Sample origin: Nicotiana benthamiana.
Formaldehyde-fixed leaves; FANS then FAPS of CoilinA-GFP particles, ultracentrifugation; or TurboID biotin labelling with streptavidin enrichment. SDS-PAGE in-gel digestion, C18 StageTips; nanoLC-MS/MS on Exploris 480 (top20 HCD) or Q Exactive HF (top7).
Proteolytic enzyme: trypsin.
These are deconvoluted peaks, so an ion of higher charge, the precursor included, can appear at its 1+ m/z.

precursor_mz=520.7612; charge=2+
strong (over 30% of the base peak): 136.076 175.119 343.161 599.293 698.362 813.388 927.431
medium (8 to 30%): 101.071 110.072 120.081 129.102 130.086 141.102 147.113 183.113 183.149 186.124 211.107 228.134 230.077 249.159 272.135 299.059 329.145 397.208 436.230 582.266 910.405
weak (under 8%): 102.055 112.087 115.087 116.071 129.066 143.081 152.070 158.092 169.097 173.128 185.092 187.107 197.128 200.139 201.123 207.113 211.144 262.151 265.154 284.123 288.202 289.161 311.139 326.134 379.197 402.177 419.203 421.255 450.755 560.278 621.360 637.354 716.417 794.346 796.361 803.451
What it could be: {"INDVYFNR": "99%"}
Formula: C47H69N13O14
Calculated mass: 1039.5087 Da
Error: -0.8 ppm
Matched intensity: 67%
Backbone bonds with an ion: 7 of 7
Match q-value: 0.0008
Neutral mass: 1039.508 Da
Identified fragments:
599.293 y4
813.388 y6
927.431 y7
698.362 y5
136.076 imm(Y)
343.161 b3
175.119 y1
120.081 imm(F)
436.230 y3
228.134 b2
211.107 b2-NH3
230.077 internal-ND
910.405 y7-NH3
272.135 y2-NH3
329.145 internal-NDV
582.266 y4-NH3
326.134 b3-NH3
200.139 a2
419.203 y3-NH3
289.161 y2
158.092 y1-NH3
112.087 imm(R-NH3)
311.139 internal-YF
796.361 y6-NH3